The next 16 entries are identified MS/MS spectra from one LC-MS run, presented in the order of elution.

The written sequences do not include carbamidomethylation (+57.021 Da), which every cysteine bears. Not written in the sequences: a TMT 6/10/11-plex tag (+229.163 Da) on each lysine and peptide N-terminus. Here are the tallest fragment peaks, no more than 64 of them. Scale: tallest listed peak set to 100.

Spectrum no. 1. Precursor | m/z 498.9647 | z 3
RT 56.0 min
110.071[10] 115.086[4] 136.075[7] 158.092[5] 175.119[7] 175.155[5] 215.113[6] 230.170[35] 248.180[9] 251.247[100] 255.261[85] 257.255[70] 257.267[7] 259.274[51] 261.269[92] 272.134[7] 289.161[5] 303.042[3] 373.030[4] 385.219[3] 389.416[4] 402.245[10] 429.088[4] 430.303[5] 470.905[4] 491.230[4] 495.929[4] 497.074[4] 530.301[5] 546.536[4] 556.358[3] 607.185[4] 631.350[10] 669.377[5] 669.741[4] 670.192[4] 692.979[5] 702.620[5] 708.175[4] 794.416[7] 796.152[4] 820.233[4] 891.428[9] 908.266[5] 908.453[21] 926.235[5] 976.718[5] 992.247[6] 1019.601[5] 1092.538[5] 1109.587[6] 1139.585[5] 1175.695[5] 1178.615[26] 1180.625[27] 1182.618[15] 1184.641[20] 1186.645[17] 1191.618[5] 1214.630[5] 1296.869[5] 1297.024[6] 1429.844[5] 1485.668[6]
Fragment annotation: {"y(1) +R": 175.119, "y(3) +GG": 289.161, "y(4) +L": 402.245, "y(5) +Q": 530.301, "y(6) +T": 631.350, "y(7) +Y": 794.416, "y(8) +N": 908.453, "y(1)-NH3": 158.092, "y(2)-NH3": 215.113, "y(3)-NH3": 272.134, "y(4)-NH3": 385.219, "y(8)-NH3": 891.428, "immonium Y": 136.075, "intact tag": 230.170}
Proposed peptides: {"KNYTQLGGR": 0.90}
Mods: only the fixed ones
Calculated monoisotopic mass: 1493.8720 Da
Residues the ladder does not order: none

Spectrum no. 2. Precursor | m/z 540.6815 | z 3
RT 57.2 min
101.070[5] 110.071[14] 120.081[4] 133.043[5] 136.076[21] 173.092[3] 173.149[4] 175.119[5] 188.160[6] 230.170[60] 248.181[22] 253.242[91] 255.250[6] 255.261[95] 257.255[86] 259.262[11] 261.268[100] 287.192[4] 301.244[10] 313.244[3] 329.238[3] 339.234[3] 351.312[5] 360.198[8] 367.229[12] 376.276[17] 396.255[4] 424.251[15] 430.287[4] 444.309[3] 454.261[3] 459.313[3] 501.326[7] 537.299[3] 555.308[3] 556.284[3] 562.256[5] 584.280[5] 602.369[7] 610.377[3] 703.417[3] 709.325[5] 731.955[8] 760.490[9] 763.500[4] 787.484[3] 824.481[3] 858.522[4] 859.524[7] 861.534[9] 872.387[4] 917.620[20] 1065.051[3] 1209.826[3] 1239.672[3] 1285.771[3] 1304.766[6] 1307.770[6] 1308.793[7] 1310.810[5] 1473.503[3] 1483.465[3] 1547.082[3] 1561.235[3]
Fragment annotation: {"y(1) +K": 376.276, "y(4) +PSK": 917.620, "y(4) 2+": 459.313, "b(1) +V": 329.238, "b(2) +T": 430.287, "b(3) +A": 501.326, "b(4) +T": 602.369, "b(5) +T": 703.417, "a(1)": 301.244, "intact tag": 230.170}
Proposed peptides: {"VTATTPSKK": 0.90}
Mods: only the fixed ones
Calculated monoisotopic mass: 1619.0226 Da
Residues the ladder does not order: P6-K8

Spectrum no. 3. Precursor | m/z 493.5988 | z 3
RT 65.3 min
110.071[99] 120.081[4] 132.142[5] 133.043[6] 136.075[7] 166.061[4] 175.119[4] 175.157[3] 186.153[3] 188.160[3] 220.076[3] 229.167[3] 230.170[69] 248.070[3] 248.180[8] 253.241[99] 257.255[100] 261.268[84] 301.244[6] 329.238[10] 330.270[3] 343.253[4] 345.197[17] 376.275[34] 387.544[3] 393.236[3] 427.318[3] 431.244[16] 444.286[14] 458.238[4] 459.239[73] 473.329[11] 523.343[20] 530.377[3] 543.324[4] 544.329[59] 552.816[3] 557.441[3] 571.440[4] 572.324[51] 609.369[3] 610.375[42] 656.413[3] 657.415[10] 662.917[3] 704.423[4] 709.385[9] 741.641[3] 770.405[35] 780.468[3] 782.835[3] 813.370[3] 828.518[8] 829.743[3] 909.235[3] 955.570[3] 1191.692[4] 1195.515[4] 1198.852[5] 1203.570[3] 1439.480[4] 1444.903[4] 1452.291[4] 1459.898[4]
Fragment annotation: {"y(1) +K": 376.275, "y(2) +F": 523.343, "y(3) +S": 610.375, "y(4) +C": 770.405, "b(1) +D": 345.197, "b(2) +N": 459.239, "b(3) +I": 572.324, "b(4) +H": 709.385, "a(2)": 431.244, "a(3)": 544.329, "internal CS-CO": 220.076, "internal CS": 248.070, "immonium H": 110.071, "immonium F": 120.081, "immonium C(cam)": 133.043, "intact tag": 230.170}
Proposed peptides: {"DNIHCSFK": 0.99}
Mods: only the fixed ones
Calculated monoisotopic mass: 1477.7753 Da
Residues the ladder does not order: none

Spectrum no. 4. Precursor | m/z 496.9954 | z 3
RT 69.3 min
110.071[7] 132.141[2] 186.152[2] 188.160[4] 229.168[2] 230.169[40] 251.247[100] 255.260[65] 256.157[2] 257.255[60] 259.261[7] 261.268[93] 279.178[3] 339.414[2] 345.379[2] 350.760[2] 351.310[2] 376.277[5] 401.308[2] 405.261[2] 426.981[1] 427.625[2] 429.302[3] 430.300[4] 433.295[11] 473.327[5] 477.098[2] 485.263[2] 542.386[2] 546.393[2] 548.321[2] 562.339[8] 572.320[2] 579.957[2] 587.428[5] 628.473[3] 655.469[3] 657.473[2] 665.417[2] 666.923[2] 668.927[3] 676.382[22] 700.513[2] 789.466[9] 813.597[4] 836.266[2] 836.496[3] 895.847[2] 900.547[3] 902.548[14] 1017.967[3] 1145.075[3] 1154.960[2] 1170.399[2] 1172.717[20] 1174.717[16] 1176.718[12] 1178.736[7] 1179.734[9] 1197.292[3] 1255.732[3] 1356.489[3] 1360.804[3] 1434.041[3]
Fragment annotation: {"y(1) +K": 376.277, "y(2) +G": 433.295, "y(3) +E": 562.339, "y(4) +N": 676.382, "y(5) +I": 789.466, "y(6) +L": 902.548, "b(1) +K": 587.428, "b(2) +L": 700.513, "b(2) 2+": 350.760, "b(3) +I": 813.597, "intact tag": 230.169}
Proposed peptides: {"KLINEGK": 0.90}
Mods: only the fixed ones
Calculated monoisotopic mass: 1487.9644 Da
Residues the ladder does not order: none

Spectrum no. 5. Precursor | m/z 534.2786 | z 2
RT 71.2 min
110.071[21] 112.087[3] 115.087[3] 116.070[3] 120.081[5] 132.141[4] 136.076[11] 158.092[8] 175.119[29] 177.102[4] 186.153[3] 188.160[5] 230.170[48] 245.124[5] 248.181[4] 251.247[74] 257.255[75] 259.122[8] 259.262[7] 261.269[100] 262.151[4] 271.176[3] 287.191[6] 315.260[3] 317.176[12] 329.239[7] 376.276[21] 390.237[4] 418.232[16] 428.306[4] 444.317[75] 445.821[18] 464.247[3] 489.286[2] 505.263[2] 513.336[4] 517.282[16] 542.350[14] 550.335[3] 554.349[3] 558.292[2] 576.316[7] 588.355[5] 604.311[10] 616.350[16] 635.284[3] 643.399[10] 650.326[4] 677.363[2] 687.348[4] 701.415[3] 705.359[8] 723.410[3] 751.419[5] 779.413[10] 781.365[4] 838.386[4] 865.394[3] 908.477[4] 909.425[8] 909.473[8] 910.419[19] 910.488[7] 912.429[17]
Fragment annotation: {"y(1) +R": 175.119, "y(2) +S": 262.151, "y(4) +TT": 464.247, "y(5) +W": 650.326, "y(6) +M": 781.365, "b(1) +G": 287.191, "b(2) +M": 418.232, "b(3) +W": 604.311, "b(4) +T": 705.359, "y(1)-NH3": 158.092, "y(2)-NH3": 245.124, "b(4)-H2O": 687.348, "a(2)": 390.237, "a(3)": 576.316, "a(4)": 677.363, "immonium R-NH3": 112.087, "intact tag": 230.170}
Proposed peptides: {"GMWTTSR": 0.90}
Mods: only the fixed ones
Calculated monoisotopic mass: 1066.5433 Da
Residues the ladder does not order: none

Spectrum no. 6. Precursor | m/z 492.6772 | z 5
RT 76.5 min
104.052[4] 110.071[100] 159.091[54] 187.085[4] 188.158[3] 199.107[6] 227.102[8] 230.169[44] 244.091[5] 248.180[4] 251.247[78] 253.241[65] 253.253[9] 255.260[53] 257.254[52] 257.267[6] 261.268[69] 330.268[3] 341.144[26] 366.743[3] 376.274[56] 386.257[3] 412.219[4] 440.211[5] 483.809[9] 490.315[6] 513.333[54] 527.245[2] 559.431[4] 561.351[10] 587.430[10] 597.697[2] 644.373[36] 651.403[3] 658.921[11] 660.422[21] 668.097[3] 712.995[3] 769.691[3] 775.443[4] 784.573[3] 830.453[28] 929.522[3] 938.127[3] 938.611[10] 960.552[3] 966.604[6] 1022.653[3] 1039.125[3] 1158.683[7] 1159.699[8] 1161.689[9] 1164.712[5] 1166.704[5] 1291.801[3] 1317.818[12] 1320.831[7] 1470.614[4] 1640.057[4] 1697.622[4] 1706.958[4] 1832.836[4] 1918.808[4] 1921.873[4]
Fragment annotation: {"y(1) +K": 376.274, "y(2) +H": 513.333, "y(3) +M": 644.373, "y(4) +W": 830.453, "y(5) +V": 929.522, "b(1) +K": 587.430, "b(6)": 966.604, "b(6) 2+": 483.809, "a(1)": 559.431, "a(6)": 938.611, "internal PEN": 341.144, "internal PENV": 440.211, "immonium M": 104.052, "immonium H": 110.071, "immonium W": 159.091, "intact tag": 230.169}
Proposed peptides: {"KPGPGAHSPENVWMHK": 0.90}
Mods: only the fixed ones
Calculated monoisotopic mass: 2458.3512 Da
Residues the ladder does not order: P2-A6, H7-N11

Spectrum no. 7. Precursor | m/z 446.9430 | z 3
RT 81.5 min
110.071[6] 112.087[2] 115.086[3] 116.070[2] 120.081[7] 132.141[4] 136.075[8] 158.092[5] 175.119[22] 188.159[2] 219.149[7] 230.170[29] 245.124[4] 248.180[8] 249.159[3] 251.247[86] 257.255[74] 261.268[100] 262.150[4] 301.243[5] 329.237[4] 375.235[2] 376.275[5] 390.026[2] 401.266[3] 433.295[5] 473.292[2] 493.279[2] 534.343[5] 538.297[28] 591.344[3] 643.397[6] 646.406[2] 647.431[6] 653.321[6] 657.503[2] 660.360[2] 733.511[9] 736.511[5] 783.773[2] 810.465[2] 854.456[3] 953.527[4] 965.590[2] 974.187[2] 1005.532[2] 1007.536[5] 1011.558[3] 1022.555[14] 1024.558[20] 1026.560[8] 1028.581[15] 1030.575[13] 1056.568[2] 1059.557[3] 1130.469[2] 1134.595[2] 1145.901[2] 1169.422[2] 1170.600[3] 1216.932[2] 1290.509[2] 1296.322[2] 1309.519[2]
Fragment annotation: {"y(1) +R": 175.119, "y(2) +S": 262.150, "y(3) +L": 375.235, "y(4) +Y": 538.297, "y(5) +D": 653.321, "b(1) +V": 329.237, "b(3) 2+ +KD": 401.266, "y(1)-NH3": 158.092, "y(2)-NH3": 245.124, "a(1)": 301.243, "immonium R-NH3": 112.087, "immonium Y": 136.075, "intact tag": 230.170}
Proposed peptides: {"VKDYLSR": 0.99}
Mods: only the fixed ones
Calculated monoisotopic mass: 1337.8073 Da
Residues the ladder does not order: none

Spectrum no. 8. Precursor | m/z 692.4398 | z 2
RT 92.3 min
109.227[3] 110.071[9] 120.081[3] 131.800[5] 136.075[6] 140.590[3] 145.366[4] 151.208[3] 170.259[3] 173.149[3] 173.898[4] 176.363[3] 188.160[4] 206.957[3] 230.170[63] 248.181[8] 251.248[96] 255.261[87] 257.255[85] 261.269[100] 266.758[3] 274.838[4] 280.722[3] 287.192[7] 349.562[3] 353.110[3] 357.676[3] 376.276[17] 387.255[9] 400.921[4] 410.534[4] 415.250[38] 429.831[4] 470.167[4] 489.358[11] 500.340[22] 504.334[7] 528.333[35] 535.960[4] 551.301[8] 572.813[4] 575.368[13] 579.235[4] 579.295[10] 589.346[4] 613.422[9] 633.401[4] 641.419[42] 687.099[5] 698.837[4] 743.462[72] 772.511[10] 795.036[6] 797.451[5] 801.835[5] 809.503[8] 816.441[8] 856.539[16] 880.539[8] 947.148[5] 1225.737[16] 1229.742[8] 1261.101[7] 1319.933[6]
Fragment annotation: {"y(1) +K": 376.276, "y(2) +Q": 504.334, "y(3) +A": 575.368, "y(5) +PA": 743.462, "y(6) +L": 856.539, "b(1) +G": 287.192, "b(2) +Q": 415.250, "b(3) +I": 528.333, "b(4) +L": 641.419, "b(6) +PA": 809.503, "b(7) +A": 880.539, "a(2)": 387.255, "a(3)": 500.340, "a(4)": 613.422, "intact tag": 230.170}
Proposed peptides: {"GQILPAAQK": 0.99}
Mods: only the fixed ones
Calculated monoisotopic mass: 1382.8651 Da
Residues the ladder does not order: P5-A6

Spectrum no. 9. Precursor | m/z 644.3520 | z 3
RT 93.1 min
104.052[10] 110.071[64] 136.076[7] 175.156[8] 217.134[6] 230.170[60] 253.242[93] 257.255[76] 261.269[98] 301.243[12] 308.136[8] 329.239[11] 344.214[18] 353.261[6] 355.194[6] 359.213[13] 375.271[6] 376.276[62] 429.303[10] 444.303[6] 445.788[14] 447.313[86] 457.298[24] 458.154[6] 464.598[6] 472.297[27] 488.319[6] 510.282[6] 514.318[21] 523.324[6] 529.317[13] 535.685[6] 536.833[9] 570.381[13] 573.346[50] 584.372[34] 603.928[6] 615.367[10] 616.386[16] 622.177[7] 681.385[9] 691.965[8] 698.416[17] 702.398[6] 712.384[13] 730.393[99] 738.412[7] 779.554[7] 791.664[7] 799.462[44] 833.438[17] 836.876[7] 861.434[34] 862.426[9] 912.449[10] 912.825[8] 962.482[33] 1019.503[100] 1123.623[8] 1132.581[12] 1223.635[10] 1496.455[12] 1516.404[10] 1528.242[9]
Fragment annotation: {"y(1) +K": 376.276, "y(2) +A": 447.313, "y(3) +H": 584.372, "y(4) +N": 698.416, "y(5) +T": 799.462, "b(1) +N": 344.214, "b(2) +L": 457.298, "b(3) +G": 514.318, "b(5) +ES": 730.393, "b(6) +M": 861.434, "b(7) +T": 962.482, "b(8) +G": 1019.503, "b(9) +I": 1132.581, "y(4)-NH3": 681.385, "b(5)-H2O": 712.384, "a(2)": 429.303, "a(5)": 702.398, "a(6)": 833.438, "immonium M": 104.052, "immonium H": 110.071, "intact tag": 230.170}
Proposed peptides: {"NLGESMTGITNHAK": 0.99}
Mods: only the fixed ones
Calculated monoisotopic mass: 1930.0348 Da
Residues the ladder does not order: E4-S5

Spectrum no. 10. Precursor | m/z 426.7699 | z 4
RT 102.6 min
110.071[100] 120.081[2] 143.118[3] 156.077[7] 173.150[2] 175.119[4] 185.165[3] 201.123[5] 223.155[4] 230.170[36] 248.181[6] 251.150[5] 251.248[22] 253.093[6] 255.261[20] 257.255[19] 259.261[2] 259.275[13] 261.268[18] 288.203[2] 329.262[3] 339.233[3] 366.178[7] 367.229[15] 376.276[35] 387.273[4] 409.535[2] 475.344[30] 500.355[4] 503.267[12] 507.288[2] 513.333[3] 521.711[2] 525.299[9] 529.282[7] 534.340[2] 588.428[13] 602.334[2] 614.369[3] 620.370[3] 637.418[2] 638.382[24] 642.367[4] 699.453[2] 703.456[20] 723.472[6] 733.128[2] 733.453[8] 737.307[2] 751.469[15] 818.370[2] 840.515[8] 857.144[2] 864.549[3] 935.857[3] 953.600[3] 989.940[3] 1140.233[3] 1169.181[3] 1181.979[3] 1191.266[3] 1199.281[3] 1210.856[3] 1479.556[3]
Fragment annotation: {"y(1) +K": 376.276, "y(2) +V": 475.344, "y(3) +L": 588.428, "y(4) +D": 703.456, "y(5) +H": 840.515, "y(6) +L": 953.600, "b(1) +H": 367.229, "b(3) +TG": 525.299, "b(4) +L": 638.382, "b(5) +L": 751.469, "b(6) +L": 864.549, "b(3)-H2O": 507.288, "b(4)-H2O": 620.370, "b(5)-H2O": 733.453, "a(1)": 339.233, "a(5)": 723.472, "internal LH-CO": 223.155, "internal LH": 251.150, "internal HD": 253.093, "internal LHD": 366.178, "immonium H": 110.071, "intact tag": 230.170}
Proposed peptides: {"HTGLLLHDLVK": 0.99}
Mods: only the fixed ones
Calculated monoisotopic mass: 1703.0500 Da
Residues the ladder does not order: T2-G3

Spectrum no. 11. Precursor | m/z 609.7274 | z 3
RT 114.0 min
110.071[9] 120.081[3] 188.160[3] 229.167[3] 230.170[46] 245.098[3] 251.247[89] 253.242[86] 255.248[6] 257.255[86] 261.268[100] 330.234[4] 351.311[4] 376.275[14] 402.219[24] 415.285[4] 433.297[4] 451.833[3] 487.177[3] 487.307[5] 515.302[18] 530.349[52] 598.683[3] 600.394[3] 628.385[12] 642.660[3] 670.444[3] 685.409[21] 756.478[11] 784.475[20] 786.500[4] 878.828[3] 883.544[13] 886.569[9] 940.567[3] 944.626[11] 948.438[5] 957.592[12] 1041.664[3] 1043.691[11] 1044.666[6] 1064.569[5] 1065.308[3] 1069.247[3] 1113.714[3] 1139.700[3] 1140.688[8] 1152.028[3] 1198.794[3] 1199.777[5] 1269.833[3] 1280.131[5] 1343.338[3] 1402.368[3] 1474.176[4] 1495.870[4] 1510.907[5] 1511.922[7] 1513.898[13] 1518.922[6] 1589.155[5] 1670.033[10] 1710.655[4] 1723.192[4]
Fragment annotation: {"y(1) +K": 376.275, "y(2) +G": 433.297, "y(3) +P": 530.349, "y(5) +GK": 944.626, "y(6) +V": 1043.691, "y(8) +GV": 1199.777, "y(8) 2+": 600.394, "b(2) +GD": 402.219, "b(3) +I": 515.302, "b(4) +I": 628.385, "b(5) +G": 685.409, "b(6) +V": 784.475, "b(7) +V": 883.544, "b(8) +G": 940.567, "y(2)-H2O": 415.285, "a(3)": 487.307, "a(6)": 756.478, "intact tag": 230.170}
Proposed peptides: {"GDIIGVVGKPGK": 0.99}
Mods: only the fixed ones
Calculated monoisotopic mass: 1826.1598 Da
Residues the ladder does not order: G1-D2

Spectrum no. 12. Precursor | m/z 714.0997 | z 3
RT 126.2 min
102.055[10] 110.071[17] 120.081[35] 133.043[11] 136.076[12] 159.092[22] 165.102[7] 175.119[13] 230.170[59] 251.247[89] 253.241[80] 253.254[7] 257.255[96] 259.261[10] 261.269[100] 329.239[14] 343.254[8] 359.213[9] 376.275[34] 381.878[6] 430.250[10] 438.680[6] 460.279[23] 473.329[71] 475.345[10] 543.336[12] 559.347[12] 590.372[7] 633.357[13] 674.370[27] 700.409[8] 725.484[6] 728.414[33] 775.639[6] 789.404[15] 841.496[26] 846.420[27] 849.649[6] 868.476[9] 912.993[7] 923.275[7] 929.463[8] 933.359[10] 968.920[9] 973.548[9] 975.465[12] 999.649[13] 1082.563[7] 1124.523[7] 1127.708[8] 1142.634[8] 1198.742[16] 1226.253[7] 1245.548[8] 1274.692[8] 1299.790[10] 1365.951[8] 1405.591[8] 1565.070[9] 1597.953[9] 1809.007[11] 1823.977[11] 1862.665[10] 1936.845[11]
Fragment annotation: {"y(1) +R": 175.119, "y(7)": 999.649, "y(8) +Q": 1127.708, "y(9) +A": 1198.742, "y(10) +T": 1299.790, "y(13) +GQL": 1597.953, "b(1) +E": 359.213, "b(2) +A": 430.250, "b(3) +I": 543.336, "b(5) +GQ": 728.414, "b(6) +L": 841.496, "y(4)-NH3": 725.484, "immonium E": 102.055, "intact tag": 230.170}
Proposed peptides: {"EAIGQLTAQGLSPIKR": 0.90}
Mods: only the fixed ones
Calculated monoisotopic mass: 2139.2781 Da
Residues the ladder does not order: G4-Q5, G10-K15

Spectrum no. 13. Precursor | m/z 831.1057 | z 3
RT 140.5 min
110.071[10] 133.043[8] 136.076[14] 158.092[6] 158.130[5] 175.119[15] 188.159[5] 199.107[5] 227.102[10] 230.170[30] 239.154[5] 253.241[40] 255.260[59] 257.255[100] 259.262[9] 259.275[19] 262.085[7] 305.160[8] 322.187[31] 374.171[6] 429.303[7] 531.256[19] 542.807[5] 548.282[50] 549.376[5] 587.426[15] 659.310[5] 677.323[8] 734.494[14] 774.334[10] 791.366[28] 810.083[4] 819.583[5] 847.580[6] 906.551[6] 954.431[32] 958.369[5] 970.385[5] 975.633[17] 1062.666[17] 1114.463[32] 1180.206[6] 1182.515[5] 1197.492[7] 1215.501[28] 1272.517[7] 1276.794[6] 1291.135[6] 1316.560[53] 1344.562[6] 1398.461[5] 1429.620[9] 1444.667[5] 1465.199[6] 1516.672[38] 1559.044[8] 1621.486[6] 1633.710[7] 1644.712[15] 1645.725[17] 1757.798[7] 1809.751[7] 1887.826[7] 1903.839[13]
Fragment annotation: {"y(1) +R": 175.119, "y(2) +F": 322.187, "y(4) +PE": 548.282, "y(5) +E": 677.323, "y(6) +N": 791.366, "y(7) +Y": 954.431, "y(8) +C": 1114.463, "y(9) +T": 1215.501, "y(10) +T": 1316.560, "y(11) +L": 1429.620, "y(12) +S": 1516.672, "y(13) +Q": 1644.712, "y(14) +I": 1757.798, "b(1) +K": 587.426, "b(2) +F": 734.494, "b(3) +I": 847.580, "b(4) +Q": 975.633, "b(5) +S": 1062.666, "b(7) +LT": 1276.794, "y(1)-NH3": 158.092, "y(2)-NH3": 305.160, "y(4)-NH3": 531.256, "y(5)-H2O": 659.310, "y(6)-NH3": 774.334, "y(9)-H2O": 1197.492, "y(15)-NH3": 1887.826, "a(3)": 819.583, "internal EP-CO": 199.107, "internal EP": 227.102, "internal TC": 262.085, "internal PEF": 374.171, "immonium C(cam)": 133.043, "immonium Y": 136.076, "intact tag": 230.170, "y(13) 13C": 1645.725}
Proposed peptides: {"KFIQSLTTCYNEPEFR": 0.99}
Mods: only the fixed ones
Calculated monoisotopic mass: 2490.2983 Da
Residues the ladder does not order: P13-E14

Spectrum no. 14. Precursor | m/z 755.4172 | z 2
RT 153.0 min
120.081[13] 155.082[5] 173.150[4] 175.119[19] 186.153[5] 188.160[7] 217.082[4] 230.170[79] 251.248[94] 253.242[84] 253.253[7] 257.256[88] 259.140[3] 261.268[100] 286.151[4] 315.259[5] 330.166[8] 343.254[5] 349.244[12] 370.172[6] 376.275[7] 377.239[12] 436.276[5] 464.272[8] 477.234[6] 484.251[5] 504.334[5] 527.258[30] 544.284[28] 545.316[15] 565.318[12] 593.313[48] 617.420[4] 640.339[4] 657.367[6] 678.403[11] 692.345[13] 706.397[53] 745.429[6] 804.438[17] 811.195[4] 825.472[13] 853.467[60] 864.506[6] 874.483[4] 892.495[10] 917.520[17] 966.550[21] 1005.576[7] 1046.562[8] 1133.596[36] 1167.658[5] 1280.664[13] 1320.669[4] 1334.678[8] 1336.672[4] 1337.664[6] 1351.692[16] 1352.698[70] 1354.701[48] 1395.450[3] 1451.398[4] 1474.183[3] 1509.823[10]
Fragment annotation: {"y(1) +R": 175.119, "y(5)": 544.284, "y(6) +I": 657.367, "y(7) +F": 804.438, "y(8) +I": 917.520, "y(9) +E": 1046.562, "y(10) +S": 1133.596, "b(1) +F": 377.239, "b(2) +S": 464.272, "b(3) +E": 593.313, "b(4) +I": 706.397, "b(5) +F": 853.467, "b(6) +I": 966.550, "y(2)-NH3": 286.151, "y(5)-NH3": 527.258, "y(6)-NH3": 640.339, "a(1)": 349.244, "a(2)": 436.276, "a(3)": 565.318, "a(4)": 678.403, "a(5)": 825.472, "parent": 1509.823, "internal SEI": 330.166, "internal PGSQ": 370.172, "internal SEIF": 477.234, "immonium F": 120.081, "intact tag": 230.170}
Proposed peptides: {"FSEIFIPGSQR": 0.99}
Mods: only the fixed ones
Calculated monoisotopic mass: 1508.8190 Da
Residues the ladder does not order: P7-Q10

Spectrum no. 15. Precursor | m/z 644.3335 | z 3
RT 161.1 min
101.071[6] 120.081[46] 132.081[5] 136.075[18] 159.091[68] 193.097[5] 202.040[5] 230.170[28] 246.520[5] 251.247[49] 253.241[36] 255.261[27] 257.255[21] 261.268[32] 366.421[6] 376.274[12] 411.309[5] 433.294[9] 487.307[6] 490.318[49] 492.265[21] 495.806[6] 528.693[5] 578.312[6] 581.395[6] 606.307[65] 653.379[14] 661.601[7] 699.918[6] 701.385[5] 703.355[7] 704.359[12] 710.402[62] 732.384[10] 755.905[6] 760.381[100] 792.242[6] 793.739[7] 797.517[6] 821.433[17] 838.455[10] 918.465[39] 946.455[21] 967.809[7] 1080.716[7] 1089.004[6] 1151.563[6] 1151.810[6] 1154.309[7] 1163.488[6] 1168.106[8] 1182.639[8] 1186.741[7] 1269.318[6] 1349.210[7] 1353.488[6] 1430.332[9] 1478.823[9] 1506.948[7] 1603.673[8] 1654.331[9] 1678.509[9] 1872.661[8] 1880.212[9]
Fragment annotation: {"y(1) +K": 376.274, "y(2) +G": 433.294, "y(3) +G": 490.318, "y(4) +Y": 653.379, "y(5) +G": 710.402, "y(6) +Q": 838.455, "b(2) +FD": 492.265, "b(3) +N": 606.307, "b(4) +P": 703.355, "b(5) +G": 760.381, "b(6) +W": 946.455, "y(6)-NH3": 821.433, "a(3)": 578.312, "a(5)": 732.384, "a(6)": 918.465, "immonium Q": 101.071, "immonium F": 120.081, "immonium Y": 136.075, "immonium W": 159.091, "intact tag": 230.170}
Proposed peptides: {"FDNPGWFQGYGGK": 0.99}
Mods: only the fixed ones
Calculated monoisotopic mass: 1929.9779 Da
Residues the ladder does not order: F1-D2

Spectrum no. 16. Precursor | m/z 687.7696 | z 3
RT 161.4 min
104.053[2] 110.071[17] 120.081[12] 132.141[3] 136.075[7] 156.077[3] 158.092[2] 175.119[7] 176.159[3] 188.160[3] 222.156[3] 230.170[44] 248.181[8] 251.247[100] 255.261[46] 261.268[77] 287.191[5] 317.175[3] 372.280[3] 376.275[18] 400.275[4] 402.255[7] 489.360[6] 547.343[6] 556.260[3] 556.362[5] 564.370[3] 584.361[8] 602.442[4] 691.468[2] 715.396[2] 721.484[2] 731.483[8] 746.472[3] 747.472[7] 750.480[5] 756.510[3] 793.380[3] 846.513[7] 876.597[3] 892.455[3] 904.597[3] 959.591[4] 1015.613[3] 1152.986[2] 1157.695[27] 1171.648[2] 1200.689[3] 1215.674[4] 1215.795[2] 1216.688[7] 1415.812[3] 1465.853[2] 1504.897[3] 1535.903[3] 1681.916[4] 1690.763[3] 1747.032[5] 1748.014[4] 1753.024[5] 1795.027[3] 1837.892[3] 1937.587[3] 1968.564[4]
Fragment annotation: {"y(1) +K": 376.275, "y(2) +I": 489.360, "y(3) +L": 602.442, "y(4) +E": 731.483, "y(5) +D": 846.513, "y(6) +I": 959.591, "y(8) +PT": 1157.695, "b(1) +G": 287.191, "b(2) +L": 400.275, "b(3) +F": 547.343, "b(4) +K": 904.597, "b(7) +PTI": 1215.795, "a(2)": 372.280, "immonium F": 120.081, "intact tag": 230.170}
Proposed peptides: {"GLFKPTIDELIK": 0.99}
Mods: only the fixed ones
Calculated monoisotopic mass: 2060.2854 Da
Residues the ladder does not order: P5-T6

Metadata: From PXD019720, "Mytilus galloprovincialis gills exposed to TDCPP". The sample was obtained from Mytilus galloprovincialis. Conditions of this sample: run type: fraction series; material: gills; mixed conditions: control, solvent control (acetone) and TDCPP 10 µg/L at 7 and 28 days; extract: high pH reversed-phase peptide fraction; fraction: fraction 7. The peptides result from digestion with trypsin. Measured on LTQ Orbitrap Elite.